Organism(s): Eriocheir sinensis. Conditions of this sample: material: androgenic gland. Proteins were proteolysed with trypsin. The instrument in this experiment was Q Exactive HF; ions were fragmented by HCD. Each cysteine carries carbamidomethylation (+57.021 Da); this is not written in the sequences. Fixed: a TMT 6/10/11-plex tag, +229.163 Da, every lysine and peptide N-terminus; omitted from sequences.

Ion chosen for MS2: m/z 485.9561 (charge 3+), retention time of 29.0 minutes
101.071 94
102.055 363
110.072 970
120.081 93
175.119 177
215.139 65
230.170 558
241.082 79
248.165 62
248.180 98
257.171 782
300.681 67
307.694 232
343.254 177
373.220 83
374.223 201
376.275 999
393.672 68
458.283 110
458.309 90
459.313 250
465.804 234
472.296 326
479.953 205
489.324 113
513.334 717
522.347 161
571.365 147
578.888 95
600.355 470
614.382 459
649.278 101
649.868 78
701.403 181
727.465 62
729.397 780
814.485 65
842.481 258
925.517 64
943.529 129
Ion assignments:
* 376.275 = y1
* 513.334 = y2
* 257.171 = y2^2
* 614.382 = y3
* 307.694 = y3^2
* 727.465 = y4
* 343.254 = b1
* 472.296 = b2
* 600.355 = b3
* 729.397 = b4
* 842.481 = b5
* 943.529 = b6
* 925.517 = b6-H2O
* 701.403 = a4
* 814.485 = a5
* 479.953 = prec-H2O^3
* 215.139 = internal-LT
* 101.071 = imm Q
* 102.055 = imm E
* 110.072 = imm H
* 230.170 = whole tag
Match: IEQELTHK (prob. 99%)
PTMs: only the fixed ones; Precursor error: -2.3 ppm; Share of listed intensity explained: 78%; Neutral mass: 1454.846 Da